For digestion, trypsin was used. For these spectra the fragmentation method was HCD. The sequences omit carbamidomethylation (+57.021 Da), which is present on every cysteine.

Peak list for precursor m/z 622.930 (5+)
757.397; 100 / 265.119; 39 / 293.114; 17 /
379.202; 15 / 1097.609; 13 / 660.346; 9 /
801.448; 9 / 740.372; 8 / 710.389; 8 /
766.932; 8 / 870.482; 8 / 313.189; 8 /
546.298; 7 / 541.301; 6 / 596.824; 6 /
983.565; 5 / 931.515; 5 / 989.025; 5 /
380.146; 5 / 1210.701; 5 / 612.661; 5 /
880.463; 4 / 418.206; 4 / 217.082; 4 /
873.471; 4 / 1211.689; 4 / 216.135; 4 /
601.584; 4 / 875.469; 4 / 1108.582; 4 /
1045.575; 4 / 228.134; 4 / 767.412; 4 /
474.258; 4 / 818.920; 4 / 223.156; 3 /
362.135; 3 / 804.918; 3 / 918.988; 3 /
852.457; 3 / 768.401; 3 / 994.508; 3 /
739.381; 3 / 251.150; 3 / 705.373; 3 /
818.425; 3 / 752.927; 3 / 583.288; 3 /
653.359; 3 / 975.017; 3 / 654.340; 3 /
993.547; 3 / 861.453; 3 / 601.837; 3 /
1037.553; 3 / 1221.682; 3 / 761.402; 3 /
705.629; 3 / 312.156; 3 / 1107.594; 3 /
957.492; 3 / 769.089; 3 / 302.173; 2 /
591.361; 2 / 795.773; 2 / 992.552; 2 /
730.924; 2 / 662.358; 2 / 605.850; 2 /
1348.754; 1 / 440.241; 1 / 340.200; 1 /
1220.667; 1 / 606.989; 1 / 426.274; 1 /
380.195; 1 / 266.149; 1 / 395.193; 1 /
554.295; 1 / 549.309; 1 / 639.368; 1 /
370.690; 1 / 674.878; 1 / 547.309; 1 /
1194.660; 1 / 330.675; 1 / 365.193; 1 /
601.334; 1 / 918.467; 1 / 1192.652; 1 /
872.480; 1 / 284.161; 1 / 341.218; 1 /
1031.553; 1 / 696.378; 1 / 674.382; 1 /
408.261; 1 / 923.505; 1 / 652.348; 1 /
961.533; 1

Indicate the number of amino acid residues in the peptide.
The peptide has 27 residues.

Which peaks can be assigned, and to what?
  418.206 y3
  546.298 y4
  660.346 y5
  330.675 y5++
  757.397 y6
  379.202 y6++
  870.482 y7
  983.565 y8
  1097.609 y9
  549.309 y9++
  1210.701 y10
  605.850 y10++
  674.382 y11++
  730.924 y12++
  931.515 y16++
  989.025 y17++
  1045.575 y18++
  769.089 y20+++
  801.448 y21+++
  873.471 y23+++
  293.114 b2
  380.146 b3
  739.381 y6-H2O
  740.372 y6-NH3
  370.690 y6-NH3++
  1192.652 y21-H2O++
  362.135 b3-H2O
  265.119 a2
  216.135 SK internal
  217.082 ES internal
  223.156 LH-CO internal
  228.134 IN internal
  251.150 LH internal
  284.161 SLT-H2O internal
  302.173 SLT internal
  313.189 PSK internal
  340.200 PNK internal
  341.218 INL internal
  365.193 HIN internal
  380.195 ELH internal
  426.274 PSKL internal
  541.301 PSKLD internal
  583.288 PNKQD internal
  674.878 y11++ 13C

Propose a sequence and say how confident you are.
1. YESLTDPSKLDSGKELHINLIPNKQDR (prob. 99%)